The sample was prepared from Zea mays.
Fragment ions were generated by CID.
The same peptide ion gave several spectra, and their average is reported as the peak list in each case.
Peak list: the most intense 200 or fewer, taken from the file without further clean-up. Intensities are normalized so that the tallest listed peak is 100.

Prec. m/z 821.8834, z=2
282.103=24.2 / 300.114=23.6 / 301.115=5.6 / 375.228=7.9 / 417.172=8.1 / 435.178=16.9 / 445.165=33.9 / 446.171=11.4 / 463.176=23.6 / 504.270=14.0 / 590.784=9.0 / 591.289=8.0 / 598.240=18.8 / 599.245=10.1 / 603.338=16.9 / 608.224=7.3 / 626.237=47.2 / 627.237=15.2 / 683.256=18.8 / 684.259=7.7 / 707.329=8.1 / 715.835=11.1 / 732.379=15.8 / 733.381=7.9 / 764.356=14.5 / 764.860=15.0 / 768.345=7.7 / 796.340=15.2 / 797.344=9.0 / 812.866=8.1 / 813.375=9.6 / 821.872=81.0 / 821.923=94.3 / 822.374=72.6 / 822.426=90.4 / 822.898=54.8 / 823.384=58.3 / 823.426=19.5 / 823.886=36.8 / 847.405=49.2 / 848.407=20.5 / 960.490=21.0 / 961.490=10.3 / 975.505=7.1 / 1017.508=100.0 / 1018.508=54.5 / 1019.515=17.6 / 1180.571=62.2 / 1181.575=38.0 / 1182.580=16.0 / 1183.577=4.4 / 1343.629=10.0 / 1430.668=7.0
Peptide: DPSYYGLDEVELSR (very strong)
PTMs: none | Calculated mass: 1641.7522 Da
Fragment ions: y9 1017.508, prec++ 821.872, prec++ isotope 822.374, y10 1180.571, y9 isotope 1018.508, y7 847.405, b5 626.237, y10 isotope 1181.575, b4-H2O 445.165, b3-H2O 282.103, b4 463.176, b3 300.114, y8 960.490, y7 isotope 848.407, a5 598.240, b6 683.256, y9 2nd isotope 1019.515, y5 603.338, a4 435.178, y10 2nd isotope 1182.580, y6 732.379, b5 isotope 627.237, b7 796.340, y13++ isotope 764.860, y13++ 764.356, y4 504.270, b4-H2O isotope 446.171, y12++ 715.835, y8 isotope 961.490, a5 isotope 599.245, y11 1343.629, prec-H2O++ isotope 813.375, b7 isotope 797.344, y10++ 590.784, prec-H2O++ 812.866, y10++ isotope 591.289, y3 375.228, y6 isotope 733.381, b6 isotope 684.259, a7 768.345, b5-H2O 608.224, y12 1430.668, b3 isotope 301.115, y10 3rd isotope 1183.577